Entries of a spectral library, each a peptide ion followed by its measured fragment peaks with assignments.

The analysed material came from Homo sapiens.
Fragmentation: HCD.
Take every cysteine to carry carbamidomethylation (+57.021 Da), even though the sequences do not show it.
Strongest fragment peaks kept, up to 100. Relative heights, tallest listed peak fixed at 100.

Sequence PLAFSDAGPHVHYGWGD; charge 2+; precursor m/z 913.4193
120.081 / 4 imm(F)
159.092 / 10 imm(W)
175.144 / 5
183.150 / 51 a2
191.117 / 2 int. AF-CO
211.144 / 47 b2
219.113 / 2 int. AF
244.109 / 9 int. GW
276.192 / 7
282.182 / 60 b3
301.128 / 7 int. HY
360.120 / 6
377.147 / 6 y3
390.235 / 5
401.256 / 15 a4
407.172 / 4 int. YGW
429.249 / 10 b4
447.257 / 36
464.198 / 4
595.286 / 2
597.228 / 11 y5
601.810 / 2
613.301 / 4 b6-H2O
615.307 / 6 b12(2+)
631.314 / 12 b6
633.340 / 12
634.331 / 7
664.307 / 5
674.350 / 2 a7
682.836 / 4
684.338 / 2 b7-H2O
685.259 / 2
690.360 / 38
696.840 / 6 b13(2+)
699.312 / 6
699.805 / 5
702.351 / 6 b7
713.315 / 2
713.825 / 4
714.342 / 2
725.348 / 11 b14(2+)
734.290 / 27 y6
759.379 / 7 b8
760.372 / 5
762.367 / 5
772.836 / 6 y14(2+)
776.275 / 6
777.391 / 100
783.368 / 2
786.256 / 13
801.363 / 6
804.266 / 16
804.394 / 8
804.892 / 9
806.262 / 7
808.349 / 13 y15(2+)
808.850 / 15 y15(2+) isotope
818.395 / 7 b15(2+)
833.359 / 9 y7
846.896 / 6 b16(2+)
855.903 / 2 y16-H2O(2+)
864.887 / 7 y16(2+)
877.406 / 4
882.411 / 4
886.409 / 4
889.356 / 6
890.478 / 41
894.906 / 2
895.412 / 4
899.335 / 7
902.473 / 2
904.414 / 6 p-H2O(2+)
904.919 / 9 p-NH3(2+)
905.406 / 6
917.354 / 7
918.355 / 7
919.344 / 5
934.434 / 5
948.441 / 4
965.476 / 5
970.412 / 2 y8
993.482 / 12 b10
1003.559 / 16
1005.555 / 5
1019.475 / 5
1064.557 / 4 a11
1067.476 / 16 y9
1092.546 / 13 b11
1124.495 / 21 y10
1182.542 / 2
1195.528 / 20 y11
1229.613 / 11 b12
1310.559 / 12 y12
1397.591 / 24 y13
1399.577 / 8
1449.713 / 4 b14
1544.647 / 12 y14
1545.671 / 11
1615.698 / 13 y15
1617.732 / 7
ID confidence: 0.99